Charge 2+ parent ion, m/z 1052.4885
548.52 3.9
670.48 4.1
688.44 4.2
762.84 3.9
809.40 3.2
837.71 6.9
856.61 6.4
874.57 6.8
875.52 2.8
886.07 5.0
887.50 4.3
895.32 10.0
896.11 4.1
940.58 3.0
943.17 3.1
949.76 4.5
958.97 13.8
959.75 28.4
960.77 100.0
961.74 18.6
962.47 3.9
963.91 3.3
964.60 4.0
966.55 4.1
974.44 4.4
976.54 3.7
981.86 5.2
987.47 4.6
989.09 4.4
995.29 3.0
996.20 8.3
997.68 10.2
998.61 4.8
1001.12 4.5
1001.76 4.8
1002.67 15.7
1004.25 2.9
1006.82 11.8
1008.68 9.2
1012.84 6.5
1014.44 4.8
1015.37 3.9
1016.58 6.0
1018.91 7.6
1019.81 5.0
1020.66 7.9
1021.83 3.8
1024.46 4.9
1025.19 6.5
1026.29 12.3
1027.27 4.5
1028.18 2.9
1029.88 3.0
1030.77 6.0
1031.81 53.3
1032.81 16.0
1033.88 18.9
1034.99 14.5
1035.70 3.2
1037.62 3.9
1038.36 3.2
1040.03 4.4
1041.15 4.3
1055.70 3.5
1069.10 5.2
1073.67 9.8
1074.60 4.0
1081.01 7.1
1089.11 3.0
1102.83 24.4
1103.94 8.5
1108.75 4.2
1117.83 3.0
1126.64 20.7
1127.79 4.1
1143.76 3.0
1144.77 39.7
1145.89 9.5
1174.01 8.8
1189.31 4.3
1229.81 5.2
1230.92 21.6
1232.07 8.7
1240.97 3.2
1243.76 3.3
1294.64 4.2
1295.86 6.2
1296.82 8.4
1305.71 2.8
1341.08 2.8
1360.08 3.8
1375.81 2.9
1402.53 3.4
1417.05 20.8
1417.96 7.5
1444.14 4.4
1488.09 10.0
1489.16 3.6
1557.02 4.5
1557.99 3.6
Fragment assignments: 548.52 y5, 762.84 y7 +TL, 960.77 y9 +PT, 1031.81 y10 +A, 1102.83 y11 +A, 1174.01 y12 +A, 1230.92 y13 +G, 1417.05 y15 +GE, 1488.09 y16 +A, 895.32 y19++ +N(deam)GE, 959.75 y20++ +E, 688.44 b7, 874.57 b9 +GE, 1002.67 b11 +GA, 1073.67 b12 +A, 1144.77 b13 +A, 1557.02 b17, 670.48 b7-H2O, 856.61 b9-H2O, 1055.70 b12-H2O, 1126.64 b13-H2O, 875.52 b9 13C, 961.74 y9 13C, 1032.81 y10 13C, 1074.60 b12 13C, 1103.94 y11 13C, 1127.79 b13-H2O 13C, 1145.89 b13 13C, 1232.07 y13 13C, 1417.96 y15 13C, 1489.16 y16 13C, 1557.99 b17 13C
Hits:
1. DAEN(deam)GEAGEGAAAPTTLTTAQK (85%)
PTMs: deamidation on N4; Mass error: +1.0 ppm; Share of listed intensity explained: 57%; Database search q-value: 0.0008; Observed mass: 2102.962 Da

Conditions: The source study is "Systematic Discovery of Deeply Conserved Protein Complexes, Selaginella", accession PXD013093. The sample was taken from Selaginella moellendorffii. Digestion enzyme: trypsin. Instrument of acquisition: Orbitrap Fusion Lumos. Fragments were measured at unit resolution, so match them within 0.5 m/z.